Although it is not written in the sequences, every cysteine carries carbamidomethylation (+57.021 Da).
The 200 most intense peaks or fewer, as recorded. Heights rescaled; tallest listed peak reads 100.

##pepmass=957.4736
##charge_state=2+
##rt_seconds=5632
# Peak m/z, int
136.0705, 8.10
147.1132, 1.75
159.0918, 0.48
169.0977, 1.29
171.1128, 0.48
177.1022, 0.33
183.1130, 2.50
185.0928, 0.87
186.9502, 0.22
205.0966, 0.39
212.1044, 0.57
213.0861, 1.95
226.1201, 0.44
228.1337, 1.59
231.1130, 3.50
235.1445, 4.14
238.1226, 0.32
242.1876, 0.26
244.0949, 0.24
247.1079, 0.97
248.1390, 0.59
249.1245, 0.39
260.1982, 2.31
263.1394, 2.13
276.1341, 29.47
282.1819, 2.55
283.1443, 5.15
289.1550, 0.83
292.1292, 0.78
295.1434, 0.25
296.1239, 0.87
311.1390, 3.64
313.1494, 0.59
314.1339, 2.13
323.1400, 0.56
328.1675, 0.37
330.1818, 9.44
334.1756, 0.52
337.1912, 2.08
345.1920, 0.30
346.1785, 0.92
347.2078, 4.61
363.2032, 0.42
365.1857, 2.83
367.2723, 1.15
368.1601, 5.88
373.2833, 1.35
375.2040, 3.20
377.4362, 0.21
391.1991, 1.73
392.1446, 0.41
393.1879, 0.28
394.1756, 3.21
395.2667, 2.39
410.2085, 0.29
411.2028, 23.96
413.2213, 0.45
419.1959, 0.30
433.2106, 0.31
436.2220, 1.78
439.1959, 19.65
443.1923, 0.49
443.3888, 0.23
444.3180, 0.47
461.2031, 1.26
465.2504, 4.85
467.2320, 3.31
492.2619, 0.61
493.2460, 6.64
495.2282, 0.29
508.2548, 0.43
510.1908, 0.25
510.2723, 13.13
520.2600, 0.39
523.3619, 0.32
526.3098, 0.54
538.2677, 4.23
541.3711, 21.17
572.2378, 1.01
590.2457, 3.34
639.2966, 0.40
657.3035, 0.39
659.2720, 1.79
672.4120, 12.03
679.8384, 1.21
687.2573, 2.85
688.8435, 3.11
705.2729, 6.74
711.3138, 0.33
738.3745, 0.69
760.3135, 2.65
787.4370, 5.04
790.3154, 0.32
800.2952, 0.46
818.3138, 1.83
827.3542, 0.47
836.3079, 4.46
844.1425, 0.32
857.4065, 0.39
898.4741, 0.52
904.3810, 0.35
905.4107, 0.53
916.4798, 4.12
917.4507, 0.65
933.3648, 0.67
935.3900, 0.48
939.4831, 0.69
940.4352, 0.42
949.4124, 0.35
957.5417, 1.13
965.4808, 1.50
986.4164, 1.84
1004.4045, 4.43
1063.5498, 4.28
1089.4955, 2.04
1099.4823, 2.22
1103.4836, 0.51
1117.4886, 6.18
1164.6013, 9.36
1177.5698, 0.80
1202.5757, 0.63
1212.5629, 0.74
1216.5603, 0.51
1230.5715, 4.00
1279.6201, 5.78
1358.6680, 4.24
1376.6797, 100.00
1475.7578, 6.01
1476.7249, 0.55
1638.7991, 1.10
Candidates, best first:
* AGFYVPDTFEDMPALLK	0.99
PTMs: none; Elemental formula: C90H132N18O26S; Error: +2.4 ppm; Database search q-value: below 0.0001; From protein: ATP citrate synthase (acl1, A0A8S8ZNB4); Cleavage: one end was not made by the enzyme; Order not fixed by the main ion series: A1-F3
Labelled peaks: 147.11 is y1, 260.20 is y2, 373.28 is y3, 444.32 is y4, 541.37 is y5, 672.41 is y6, 787.44 is y7, 916.48 is y8, 1063.55 is y9, 1164.60 is y10, 1279.62 is y11, 1376.68 is y12, 688.84 is y12++, 1475.76 is y13, 738.37 is y13++, 1638.80 is y14, 276.13 is b3, 439.20 is b4, 538.27 is b5, 242.19 is y2-H2O, 898.47 is y8-H2O, 1358.67 is y12-H2O, 679.84 is y12-H2O++, 520.26 is b5-H2O, 248.14 is a3, 411.20 is a4, 510.27 is a5, 169.10 is internal-PA, 177.10 is internal-GF-CO, 185.09 is internal-PD-CO, 205.10 is internal-GF, 213.09 is internal-PD, 231.11 is internal-TF-H2O, 235.14 is internal-YV-CO, 249.12 is internal-TF, 263.14 is internal-YV, 282.18 is internal-PAL, 283.14 is internal-FY-CO, 296.12 is internal-PDT-H2O, 311.14 is internal-FY, 314.13 is internal-PDT, 368.16 is internal-GFY, 392.14 is internal-FED, 395.27 is internal-PALL, 410.21 is internal-FYV, 413.22 is internal-MPAL, 461.20 is internal-PDTF, 467.23 is internal-GFYV, 590.25 is internal-PDTFE, 705.27 is internal-PDTFED

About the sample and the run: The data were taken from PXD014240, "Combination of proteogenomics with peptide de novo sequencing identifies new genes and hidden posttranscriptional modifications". The analysed material came from Sordaria macrospora. Sample details: strain: R19027 (wild type); genotype: wild type; genome: PRJNA391581; material: mycelium; time: 7 days; medium: BMM liquid medium; method: trypsin digestion, pH 8. Protein digestion was performed with trypsin.